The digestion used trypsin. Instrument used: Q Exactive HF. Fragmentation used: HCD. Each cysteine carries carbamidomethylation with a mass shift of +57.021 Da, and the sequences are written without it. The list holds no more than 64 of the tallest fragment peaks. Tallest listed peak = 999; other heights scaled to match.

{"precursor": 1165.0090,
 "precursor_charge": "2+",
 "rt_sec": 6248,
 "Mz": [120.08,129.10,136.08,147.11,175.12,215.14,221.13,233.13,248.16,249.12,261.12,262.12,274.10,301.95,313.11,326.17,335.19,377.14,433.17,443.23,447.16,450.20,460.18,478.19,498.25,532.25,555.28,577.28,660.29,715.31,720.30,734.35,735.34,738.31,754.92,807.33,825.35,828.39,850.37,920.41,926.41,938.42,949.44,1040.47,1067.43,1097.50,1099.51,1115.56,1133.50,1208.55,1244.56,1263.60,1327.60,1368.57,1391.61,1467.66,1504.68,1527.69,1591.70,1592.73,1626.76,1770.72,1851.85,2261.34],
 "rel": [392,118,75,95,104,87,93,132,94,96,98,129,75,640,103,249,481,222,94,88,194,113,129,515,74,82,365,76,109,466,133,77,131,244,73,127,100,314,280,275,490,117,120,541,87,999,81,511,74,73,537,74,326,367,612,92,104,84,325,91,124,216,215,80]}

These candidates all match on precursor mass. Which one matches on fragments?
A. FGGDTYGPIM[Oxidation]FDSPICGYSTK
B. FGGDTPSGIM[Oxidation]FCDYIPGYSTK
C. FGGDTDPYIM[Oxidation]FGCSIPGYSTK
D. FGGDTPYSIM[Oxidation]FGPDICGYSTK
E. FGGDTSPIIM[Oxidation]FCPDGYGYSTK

The answer is D.

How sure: confident
Ions assigned: 1097.50 -> y10; 1391.61 -> y12; 1040.47 -> y9; 1244.56 -> y11; 478.19 -> b5; 926.41 -> y16++; 335.19 -> y3; 715.31 -> y6; 120.08 -> imm F; 1368.57 -> b13-H2O; 555.28 -> y5; 1327.60 -> y12-CH4SO; 1591.70 -> y14; 828.39 -> y7; 920.41 -> b9-H2O; 326.17 -> internal PDI; 738.31 -> b7; 377.14 -> b4; 1851.85 -> y16; 720.30 -> b7-H2O; 233.13 -> internal PY-CO; 262.12 -> b3; 460.18 -> b5-H2O; 807.33 -> b8-H2O; 129.10 -> y1-H2O; 938.42 -> b9; 450.20 -> a5; 1504.68 -> y13; 825.35 -> b8; 261.12 -> internal PY; 147.11 -> y1; 248.16 -> y2; 136.08 -> imm Y; 274.10 -> internal GDT; 498.25 -> y4
Probably mixed in: AMDEISDTVCCVVDSAELCR [z=2] - 175.12 -> y1; 447.16 -> b4; 577.28 -> y4; 735.34 -> y6; 850.37 -> y7; 949.44 -> y8; 1208.55 -> y10